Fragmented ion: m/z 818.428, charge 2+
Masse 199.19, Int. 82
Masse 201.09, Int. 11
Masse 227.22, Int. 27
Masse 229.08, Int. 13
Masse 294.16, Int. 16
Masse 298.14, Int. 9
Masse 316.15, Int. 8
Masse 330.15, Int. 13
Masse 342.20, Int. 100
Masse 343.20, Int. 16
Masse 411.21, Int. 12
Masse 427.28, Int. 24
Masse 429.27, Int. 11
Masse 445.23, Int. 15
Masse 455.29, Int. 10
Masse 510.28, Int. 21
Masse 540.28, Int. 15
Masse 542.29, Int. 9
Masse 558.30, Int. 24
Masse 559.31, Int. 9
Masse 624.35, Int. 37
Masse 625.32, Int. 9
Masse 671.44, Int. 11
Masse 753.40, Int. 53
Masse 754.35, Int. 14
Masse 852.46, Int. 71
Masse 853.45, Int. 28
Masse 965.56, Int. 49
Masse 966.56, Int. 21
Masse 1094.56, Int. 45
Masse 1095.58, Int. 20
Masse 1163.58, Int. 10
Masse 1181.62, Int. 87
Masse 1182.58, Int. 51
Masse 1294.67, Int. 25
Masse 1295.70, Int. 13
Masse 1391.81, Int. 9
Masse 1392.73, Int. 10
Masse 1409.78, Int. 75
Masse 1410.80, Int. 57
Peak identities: y2 (294.16); y4 (510.28); y5 (624.35); y6 (753.40); y7 (852.46); y8 (965.56); y9 (1094.56); y10 (1181.62); y11 (1294.67); y12 (1409.78); b2 (227.22); b3 (342.20); b4 (455.29); b5 (542.29); b6 (671.44); y10-H2O (1163.58); y12-NH3 (1392.73); a2 (199.19); y5 13C (625.32); y6 13C (754.35); y7 13C (853.45); y8 13C (966.56); y9 13C (1095.58); y10 13C (1182.58); y11 13C (1295.70); y12 13C (1410.80)
Best match: LIDLSEIVENSEFK, 0.99
Molecular formula: C73H118N16O26
Calculated mass: 1634.8403 Da
Cleavages seen: 10 of 13
Order not shown by the fragments: S11-E12, F13-K14

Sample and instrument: Conditions of this sample: organism: enrichment culture (Acetobacterium wieringae and Comamonas sp.); material: cells; medium: H2/bicarbonate minimal medium; treatment: no isoprene; time: 10 days. Enzyme: trypsin. Acquisition details: instrument Orbitrap Fusion Lumos, fragmentation HCD. Low-resolution MS/MS; allow 0.5 m/z on fragment masses.